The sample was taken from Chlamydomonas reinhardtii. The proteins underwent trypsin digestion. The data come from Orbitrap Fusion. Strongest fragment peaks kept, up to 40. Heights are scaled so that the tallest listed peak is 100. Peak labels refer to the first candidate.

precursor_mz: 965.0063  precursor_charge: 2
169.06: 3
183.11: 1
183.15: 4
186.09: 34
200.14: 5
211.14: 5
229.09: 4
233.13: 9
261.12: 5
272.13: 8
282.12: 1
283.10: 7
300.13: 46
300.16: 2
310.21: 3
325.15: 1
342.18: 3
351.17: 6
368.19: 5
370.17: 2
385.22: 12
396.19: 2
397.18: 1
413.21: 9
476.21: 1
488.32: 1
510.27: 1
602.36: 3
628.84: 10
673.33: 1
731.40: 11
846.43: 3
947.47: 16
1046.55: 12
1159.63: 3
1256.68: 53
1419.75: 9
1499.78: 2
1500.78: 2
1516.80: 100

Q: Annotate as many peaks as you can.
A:
- y4, 488.32
- y5 +N, 602.36
- y6 +E, 731.40
- y7 +D, 846.43
- y8 +T, 947.47
- y9 +V, 1046.55
- y10 +L, 1159.63
- y11 +P, 1256.68
- y11 2+, 628.84
- y12 +Y, 1419.75
- y13 +P, 1516.80
- b2 +AN, 186.09
- b3 +N, 300.13
- b4 +L, 413.21
- b5 +P, 510.27
- b6 +Y, 673.33
- y13-NH3, 1499.78
- b2-NH3, 169.06
- b3-H2O, 282.12
- b3-NH3, 283.10
- b4-NH3, 396.19
- a3, 272.13
- a4, 385.22
- int LP-CO, 183.15
- int LP, 211.14
- int NN, 229.09
- int PY-CO, 233.13
- int PY, 261.12
- int PLV, 310.21
- int NNL, 342.18
- y13-NH3 iso1, 1500.78

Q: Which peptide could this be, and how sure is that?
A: ANNLPYPLVTDENSILR (99%)